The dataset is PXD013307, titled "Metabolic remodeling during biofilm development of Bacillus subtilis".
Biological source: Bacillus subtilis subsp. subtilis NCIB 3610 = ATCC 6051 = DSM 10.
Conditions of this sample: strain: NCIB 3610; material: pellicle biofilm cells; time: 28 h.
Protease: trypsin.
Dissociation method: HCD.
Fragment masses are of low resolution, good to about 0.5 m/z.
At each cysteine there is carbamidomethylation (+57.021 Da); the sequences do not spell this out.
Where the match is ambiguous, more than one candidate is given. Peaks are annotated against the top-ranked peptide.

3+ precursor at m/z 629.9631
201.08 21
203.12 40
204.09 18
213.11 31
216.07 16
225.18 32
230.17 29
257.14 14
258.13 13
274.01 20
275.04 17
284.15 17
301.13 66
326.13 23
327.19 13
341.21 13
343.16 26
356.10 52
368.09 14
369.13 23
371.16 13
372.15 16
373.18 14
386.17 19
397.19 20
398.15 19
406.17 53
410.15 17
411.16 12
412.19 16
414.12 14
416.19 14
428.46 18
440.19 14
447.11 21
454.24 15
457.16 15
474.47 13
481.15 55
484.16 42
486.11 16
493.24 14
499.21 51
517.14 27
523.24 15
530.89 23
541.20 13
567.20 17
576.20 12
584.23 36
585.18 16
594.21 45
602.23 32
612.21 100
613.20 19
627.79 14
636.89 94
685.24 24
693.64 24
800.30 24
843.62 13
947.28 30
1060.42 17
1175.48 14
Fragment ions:
  204.09 y2 +GK
  447.11 y4 +GW
  584.23 y5 +H
  685.24 y6 +T
  343.16 y6^2+
  800.30 y7 +D
  947.28 y8 +F
  474.47 y8^2+
  1060.42 y9 +L
  530.89 y9^2+
  1175.48 y10 +D
  636.89 y11^2+ +P
  843.62 y15^2+
  203.12 b2 +MA
  274.01 b3 +A
  602.23 b11^2+
  372.15 y3-18
  567.20 y5-17
  486.11 b5-17
  585.18 y5 iso1
Putative peptide: MAANDLPDLFDTHGWGK
Est. probability: 99%
Next best: none close
Molecular formula: C84H122N22O26S
Monoisotopic mass: 1886.8621 Da
Explained intensity: 32%
Cleavages seen: 11 of 16
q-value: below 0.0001
From protein: Melibiose/raffinose/stachyose-binding protein MelE (melE, O34335)
Protein's organism: Bacillus subtilis
Measured neutral mass: 1886.867 Da
Order taken from the database: M1-A2, N4-L6, G14-W15, G16-K17